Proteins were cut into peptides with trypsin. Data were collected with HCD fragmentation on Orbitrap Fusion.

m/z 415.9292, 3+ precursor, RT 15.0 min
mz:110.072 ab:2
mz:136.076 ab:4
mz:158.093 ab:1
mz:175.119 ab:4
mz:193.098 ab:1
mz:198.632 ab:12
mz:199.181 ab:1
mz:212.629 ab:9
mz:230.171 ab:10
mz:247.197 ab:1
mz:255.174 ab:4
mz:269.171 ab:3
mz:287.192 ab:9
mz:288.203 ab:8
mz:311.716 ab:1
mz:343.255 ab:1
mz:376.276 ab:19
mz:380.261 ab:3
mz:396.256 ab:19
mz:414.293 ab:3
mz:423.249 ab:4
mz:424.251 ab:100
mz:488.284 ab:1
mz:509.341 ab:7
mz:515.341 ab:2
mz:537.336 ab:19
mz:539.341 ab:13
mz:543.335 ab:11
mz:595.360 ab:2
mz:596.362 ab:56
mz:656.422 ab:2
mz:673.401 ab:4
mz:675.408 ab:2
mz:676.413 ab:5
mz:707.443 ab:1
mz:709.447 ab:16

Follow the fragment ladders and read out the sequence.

The neutral mass calculated from the precursor m/z 415.9292 and charge 3+ is 1244.766 Da.

y fragments, read from the C-terminus, starting with one water and one proton (19.018):
y1 376.276: +357.258 = K(+229.16)
y2 539.341: +163.065 = Y
y3 596.362: +57.021 = G
y4 709.447: +113.085 = L/I
Step from the final y ion to the whole peptide (MH+): 536.33 = a gap, not read here

For the b series, read from the N-terminus and start from a proton (1.007):
b1 287.192: +286.185 = G with the terminal +229.16
b2 424.251: +137.059 = H
b3 537.336: +113.085 = L/I
b5 707.443: +170.107 = possibly A + V, or G + L/I
Subtracting water and the last b ion from MH+: 520.32 = possibly K(+229.16) + Y

The match is the peptide (+229.16)-GHILGYK(+229.16). Its calculated mass is 1244.765 Da. The mass differences alone cannot distinguish L from I.

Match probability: 0.99
What each peak is: 376.276: y1 +K(+229.16), 539.341: y2 +Y, 596.362: y3 +G, 709.447: y4 +L, 287.192: b1 +(+229.16)-G, 424.251: b2 +H, 212.629: b2^2, 537.336: b3 +I, 269.171: b3^2, 707.443: b5 +LG, 396.256: a2, 509.341: a3, 110.072: immonium H, 136.076: immonium Y, 230.171: cleaved tag